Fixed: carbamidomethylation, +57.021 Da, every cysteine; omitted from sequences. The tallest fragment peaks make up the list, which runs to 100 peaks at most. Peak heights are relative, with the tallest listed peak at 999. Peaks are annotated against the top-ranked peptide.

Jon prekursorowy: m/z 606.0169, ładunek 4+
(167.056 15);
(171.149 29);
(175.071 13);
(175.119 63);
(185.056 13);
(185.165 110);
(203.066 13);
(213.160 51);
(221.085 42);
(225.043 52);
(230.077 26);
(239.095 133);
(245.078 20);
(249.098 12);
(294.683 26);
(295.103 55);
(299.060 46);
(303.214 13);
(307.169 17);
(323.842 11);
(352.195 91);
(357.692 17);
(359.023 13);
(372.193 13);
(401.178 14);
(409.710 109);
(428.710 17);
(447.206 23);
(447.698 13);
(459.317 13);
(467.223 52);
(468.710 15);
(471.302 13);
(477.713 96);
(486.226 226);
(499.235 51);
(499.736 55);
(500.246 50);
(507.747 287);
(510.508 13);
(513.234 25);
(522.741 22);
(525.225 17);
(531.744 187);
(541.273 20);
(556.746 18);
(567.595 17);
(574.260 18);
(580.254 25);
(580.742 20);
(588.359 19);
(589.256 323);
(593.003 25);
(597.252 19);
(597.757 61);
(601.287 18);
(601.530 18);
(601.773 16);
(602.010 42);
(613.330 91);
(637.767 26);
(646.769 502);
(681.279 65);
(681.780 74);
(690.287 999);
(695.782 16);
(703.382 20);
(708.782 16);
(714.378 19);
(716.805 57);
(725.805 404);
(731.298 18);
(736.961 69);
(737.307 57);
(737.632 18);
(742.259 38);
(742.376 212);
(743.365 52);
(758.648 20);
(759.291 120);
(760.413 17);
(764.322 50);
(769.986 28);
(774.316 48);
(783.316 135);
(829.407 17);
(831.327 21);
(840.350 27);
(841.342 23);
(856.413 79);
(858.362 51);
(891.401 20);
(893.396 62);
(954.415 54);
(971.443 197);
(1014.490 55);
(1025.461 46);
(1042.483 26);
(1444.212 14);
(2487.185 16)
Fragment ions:
175.12	y1+
459.32	y3+
588.36	y4+
294.68	y4++
703.38	y5+
352.20	y5++
409.71	y6++
467.22	y7++
531.74	y8++
589.26	y9++
646.77	y10++
690.29	y11++
725.81	y12++
783.32	y13++
840.35	y14++
736.96	y18+++
769.99	y19+++
213.16	b2+
613.33	b5+
307.17	b5++
742.38	b6+
856.41	b7+
428.71	b7++
971.44	b8+
486.23	b8++
1042.48	b9+
522.74	y8-H2O++
580.25	y9-H2O++
580.74	y9-NH3++
637.77	y10-H2O++
681.28	y11-H2O++
681.78	y11-NH3++
716.81	y12-H2O++
774.32	y13-H2O++
831.33	y14-H2O++
954.42	b8-NH3+
477.71	b8-NH3++
1025.46	b9-NH3+
513.23	b9-NH3++
556.75	b10-NH3++
185.17	a2+
714.38	a6+
1014.49	a9+
175.07	internal SD-CO
185.06	internal SD-H2O
203.07	internal SD
230.08	internal ND
245.08	internal ED
401.18	internal RED
500.25	internal VRED
Candidate peptides:
* LVREDENDASDDEDDDEKRR - confident, 99%
Modifications: none; Molecular formula: C93H149N31O45; Cleavages seen: 16 of 19; Protein match: PAX3- and PAX7-binding protein 1 (PAXBP1, Q9Y5B6); Protein's organism: Homo sapiens; Measured neutral mass: 2420.038 Da

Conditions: The sample comes from Homo sapiens. Sample conditions: strain: HEK293T; material: cells. Proteins were digested with trypsin. Acquired with HCD fragmentation.